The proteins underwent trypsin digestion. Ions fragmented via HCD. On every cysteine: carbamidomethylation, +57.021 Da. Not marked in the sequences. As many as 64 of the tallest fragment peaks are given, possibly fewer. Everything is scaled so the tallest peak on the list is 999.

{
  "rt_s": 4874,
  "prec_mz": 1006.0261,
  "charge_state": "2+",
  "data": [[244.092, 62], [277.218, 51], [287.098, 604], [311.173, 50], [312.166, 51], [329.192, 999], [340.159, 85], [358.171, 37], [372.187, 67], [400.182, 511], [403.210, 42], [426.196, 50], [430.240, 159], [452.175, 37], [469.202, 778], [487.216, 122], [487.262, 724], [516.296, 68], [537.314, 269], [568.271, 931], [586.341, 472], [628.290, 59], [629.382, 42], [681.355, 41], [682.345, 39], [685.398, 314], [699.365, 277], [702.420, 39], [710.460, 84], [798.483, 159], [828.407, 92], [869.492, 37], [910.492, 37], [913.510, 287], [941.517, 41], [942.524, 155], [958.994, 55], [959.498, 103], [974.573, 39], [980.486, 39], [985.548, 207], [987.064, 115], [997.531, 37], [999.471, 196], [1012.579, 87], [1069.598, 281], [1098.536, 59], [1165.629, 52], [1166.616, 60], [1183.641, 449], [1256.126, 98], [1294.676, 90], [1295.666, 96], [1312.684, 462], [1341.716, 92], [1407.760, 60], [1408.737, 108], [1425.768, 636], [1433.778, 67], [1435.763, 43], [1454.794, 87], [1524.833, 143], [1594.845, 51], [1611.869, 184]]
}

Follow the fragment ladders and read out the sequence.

The 2+ precursor ion, m/z 1006.0261, has neutral mass 2010.038 Da.

The y-ion series, read from the C-terminus, with a start of 19.018 (water plus a proton):
y? 329.192: +310.174 = an unassigned stretch
y? 430.240: +101.048 = T
y? 487.262: +57.022 = G
y? 685.398: +198.136 = maybe V + V
y? 798.483: +113.085 = L/I
y? 913.510: +115.027 = D
y? 1012.579: +99.069 = V
y? 1069.598: +57.019 = G
y? 1183.641: +114.043 = N
y? 1312.684: +129.043 = E
y? 1425.768: +113.084 = L/I
y? 1524.833: +99.065 = V
y? 1611.869: +87.036 = S
Remaining mass between the last y ion and MH+: 399.18 = an unassigned stretch

b ladder as read from the N-terminus, with a proton (1.007) as the base:
b? 287.098: +286.091 = an unassigned stretch
b? 400.182: +113.084 = L/I
b? 487.216: +87.034 = S
b? 699.365: +212.149 = possibly L/I + V
b? 828.407: +129.042 = E
b? 999.471: +171.064 = possibly G + N
b? 1098.536: +99.065 = V

That gives <gap 286.091>LSVLENGVDL<gap 198.136>GT<gap 310.174>; these steps do not settle the rest. Leu and Ile weigh the same, so both are written L.

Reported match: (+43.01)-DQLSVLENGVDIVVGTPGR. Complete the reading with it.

The gap of 286.091 is (+43.01)-DQ, calculated 286.091.
The gap of 198.136 is VV, calculated 198.137.
The gap of 310.174 is PGR, calculated 310.175.
Total: 2010.038 Da calculated, 2010.038 Da from the precursor.

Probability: 0.99
Fragment matches: 244.09 (int(EN)), 287.10 (b2), 312.17 (y3-NH3), 329.19 (y3), 372.19 (a3), 400.18 (b3), 430.24 (y4), 469.20 (b4-H2O), 487.22 (b4), 487.26 (y5), 568.27 (b5-H2O), 681.36 (b6-H2O), 682.35 (b6-NH3), 685.40 (y7), 699.37 (b6), 798.48 (y8), 828.41 (b7), 913.51 (y9), 999.47 (b9), 1012.58 (y10), 1069.60 (y11), 1098.54 (b10), 1165.63 (y12-H2O), 1166.62 (y12-NH3), 1183.64 (y12), 1294.68 (y13-H2O), 1295.67 (y13-NH3), 1312.68 (y13), 1407.76 (y14-H2O), 1408.74 (y14-NH3), 1425.77 (y14), 1524.83 (y15), 1594.85 (y16-NH3), 1611.87 (y16)